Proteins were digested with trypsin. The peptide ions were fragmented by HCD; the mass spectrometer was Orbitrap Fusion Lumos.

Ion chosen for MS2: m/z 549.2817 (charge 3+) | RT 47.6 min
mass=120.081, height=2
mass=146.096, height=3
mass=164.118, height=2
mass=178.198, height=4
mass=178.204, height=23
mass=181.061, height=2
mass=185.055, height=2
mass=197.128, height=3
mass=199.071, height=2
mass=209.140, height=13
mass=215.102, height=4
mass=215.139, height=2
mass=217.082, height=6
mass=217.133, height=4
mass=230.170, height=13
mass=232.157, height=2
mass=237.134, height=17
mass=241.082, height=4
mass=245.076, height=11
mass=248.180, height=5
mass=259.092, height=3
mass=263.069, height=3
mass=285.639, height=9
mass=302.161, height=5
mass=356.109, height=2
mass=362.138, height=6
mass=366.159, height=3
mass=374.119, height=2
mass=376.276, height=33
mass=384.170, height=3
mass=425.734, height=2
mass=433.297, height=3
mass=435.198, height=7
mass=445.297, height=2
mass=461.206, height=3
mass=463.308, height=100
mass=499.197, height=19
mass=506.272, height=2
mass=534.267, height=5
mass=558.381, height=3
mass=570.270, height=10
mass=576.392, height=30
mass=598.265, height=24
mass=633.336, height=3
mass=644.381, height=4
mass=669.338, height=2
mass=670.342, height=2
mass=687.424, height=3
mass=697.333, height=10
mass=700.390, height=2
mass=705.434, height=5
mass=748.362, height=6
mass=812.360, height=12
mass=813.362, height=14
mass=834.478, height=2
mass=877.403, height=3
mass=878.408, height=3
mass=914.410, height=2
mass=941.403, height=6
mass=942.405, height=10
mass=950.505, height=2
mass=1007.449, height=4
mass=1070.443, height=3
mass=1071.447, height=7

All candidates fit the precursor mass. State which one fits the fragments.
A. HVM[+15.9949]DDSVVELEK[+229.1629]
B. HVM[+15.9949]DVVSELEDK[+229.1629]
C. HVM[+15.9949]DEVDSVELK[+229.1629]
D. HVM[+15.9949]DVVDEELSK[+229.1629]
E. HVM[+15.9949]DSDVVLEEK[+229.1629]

Answer: D

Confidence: very strong
Fragment matches:
a_2+: 209.140
int. DV: 215.102
int. DE-CO: 217.082
cleaved tag: 230.170
y_2++: 232.157
b_2+: 237.134
int. EE-H2O: 241.082
int. DE: 245.076
int. EE: 259.092
int. M[+15.9949]D: 263.069
int. DEE-H2O: 356.109
int. VM[+15.9949]D: 362.138
b_3-H2O+: 366.159
int. DEE: 374.119
y_1+: 376.276
b_3+: 384.170
b_4-CH4SO+: 435.198
y_2-H2O+: 445.297
int. VM[+15.9949]DV: 461.206
y_2+: 463.308
b_4+: 499.197
b_5-CH4SO+: 534.267
y_3-H2O+: 558.381
a_5+: 570.270
y_3+: 576.392
b_5+: 598.265
b_6-CH4SO+: 633.336
a_6+: 669.338
y_4-H2O+: 687.424
b_6+: 697.333
y_4+: 705.434
b_7-CH4SO+: 748.362
b_7+: 812.360
y_5+: 834.478
b_8-CH4SO+: 877.403
b_8-CH4SO+ isotope: 878.408
b_8+: 941.403
b_9+: 1070.443